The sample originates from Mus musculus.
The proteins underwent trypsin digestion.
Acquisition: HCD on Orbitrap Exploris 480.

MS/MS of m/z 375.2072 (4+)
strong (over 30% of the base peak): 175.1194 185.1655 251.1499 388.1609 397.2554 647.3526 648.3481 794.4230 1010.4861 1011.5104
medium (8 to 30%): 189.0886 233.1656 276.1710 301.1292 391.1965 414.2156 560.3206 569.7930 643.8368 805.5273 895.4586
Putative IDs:
1. VIFKDTFSYHLK	99%
Modifications: none
Bonds covered: 7 of 11
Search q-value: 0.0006
From protein: ATP-binding cassette sub-family A member 9 (Abca9, Q8K449)
Position in protein: 128-139
Protein's organism: Mus musculus
Precursor neutral mass: 1496.800 Da
Order not shown by the fragments: V1-F3, H10-K12
Annotated peaks:
397.26	y3 +HLK
560.32	y4 +Y
647.35	y5 +S
794.42	y6 +F
895.46	y7 +T
1010.49	y8 +D
569.79	y9²⁺ +K
185.17	a2
251.15	int. HL
276.17	int. FK
301.13	int. YH
388.16	int. SYH
391.20	int. FKD
414.22	int. YHL